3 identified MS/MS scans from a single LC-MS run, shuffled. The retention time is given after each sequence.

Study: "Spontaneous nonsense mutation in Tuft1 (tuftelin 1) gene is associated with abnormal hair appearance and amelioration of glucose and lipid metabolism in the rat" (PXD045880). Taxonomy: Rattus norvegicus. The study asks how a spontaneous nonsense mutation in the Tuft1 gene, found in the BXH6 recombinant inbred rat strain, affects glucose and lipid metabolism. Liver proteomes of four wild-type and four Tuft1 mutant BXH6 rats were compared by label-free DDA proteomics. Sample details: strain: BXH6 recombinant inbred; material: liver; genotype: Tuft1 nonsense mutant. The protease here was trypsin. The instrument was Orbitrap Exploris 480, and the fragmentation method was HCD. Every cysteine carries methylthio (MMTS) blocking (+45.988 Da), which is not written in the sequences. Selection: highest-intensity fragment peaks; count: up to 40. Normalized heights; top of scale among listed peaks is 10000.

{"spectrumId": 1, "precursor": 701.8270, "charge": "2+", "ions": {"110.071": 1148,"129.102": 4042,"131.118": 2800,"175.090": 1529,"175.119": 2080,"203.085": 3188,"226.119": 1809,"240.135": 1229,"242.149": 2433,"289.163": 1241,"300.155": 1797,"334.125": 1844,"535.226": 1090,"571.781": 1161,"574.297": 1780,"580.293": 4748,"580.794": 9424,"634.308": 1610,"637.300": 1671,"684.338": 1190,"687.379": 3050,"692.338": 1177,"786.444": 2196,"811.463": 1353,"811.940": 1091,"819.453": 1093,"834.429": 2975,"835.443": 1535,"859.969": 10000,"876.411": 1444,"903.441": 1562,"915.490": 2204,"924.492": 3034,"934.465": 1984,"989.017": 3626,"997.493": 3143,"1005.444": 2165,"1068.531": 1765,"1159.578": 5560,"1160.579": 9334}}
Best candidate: GDADEEVIQDGVR
Match confidence: 99%
Marked peaks: y1 = 175.119, y10-NH3 2+ = 571.781, y5 = 574.297, y10 2+ = 580.293, y6 = 687.379, y7 = 786.444, y8 = 915.490, y10 = 1159.578
Retention time: 47.7 min

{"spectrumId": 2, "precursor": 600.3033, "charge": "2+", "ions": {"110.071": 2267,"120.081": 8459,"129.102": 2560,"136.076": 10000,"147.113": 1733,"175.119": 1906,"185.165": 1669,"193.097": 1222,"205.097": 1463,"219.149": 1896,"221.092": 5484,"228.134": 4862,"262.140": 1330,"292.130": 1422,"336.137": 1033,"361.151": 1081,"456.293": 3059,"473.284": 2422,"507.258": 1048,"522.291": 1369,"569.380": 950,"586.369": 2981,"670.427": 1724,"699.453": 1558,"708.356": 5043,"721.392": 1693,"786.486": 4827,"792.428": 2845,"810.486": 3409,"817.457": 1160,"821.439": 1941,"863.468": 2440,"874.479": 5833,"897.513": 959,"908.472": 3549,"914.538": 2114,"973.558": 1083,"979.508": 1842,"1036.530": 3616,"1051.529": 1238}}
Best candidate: YGASIGEFIDK
Match confidence: 99%
Marked peaks: immonium F = 120.081, y1-H2O = 129.102, immonium Y = 136.076, y1 = 147.113, a2 = 193.097, b2 = 221.092, y2 = 262.140, b3 = 292.130, b4-H2O = 361.151, y4 = 522.291, y6 = 708.356, y7 = 821.439, y8 = 908.472, y9 = 979.508, y10 = 1036.530
Retention time: 71.8 min

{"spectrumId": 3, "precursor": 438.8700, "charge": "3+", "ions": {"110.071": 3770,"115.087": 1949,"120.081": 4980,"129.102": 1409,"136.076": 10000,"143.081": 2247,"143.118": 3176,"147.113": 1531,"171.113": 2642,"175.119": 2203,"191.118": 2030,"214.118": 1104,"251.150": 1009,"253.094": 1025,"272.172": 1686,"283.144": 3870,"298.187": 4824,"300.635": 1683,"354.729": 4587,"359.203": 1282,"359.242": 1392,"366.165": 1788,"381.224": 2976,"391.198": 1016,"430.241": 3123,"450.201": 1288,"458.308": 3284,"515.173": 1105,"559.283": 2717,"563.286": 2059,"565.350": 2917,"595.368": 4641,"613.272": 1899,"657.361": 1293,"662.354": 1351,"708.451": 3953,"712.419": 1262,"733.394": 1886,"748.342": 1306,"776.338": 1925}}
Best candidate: LDHCLQEASPR
Match confidence: 99%
Marked peaks: immonium H = 110.071, y1 = 175.119, y2 = 272.172, y3 = 359.203, y4 = 430.241, b4 = 515.173, y5 = 559.283
Retention time: 37.7 min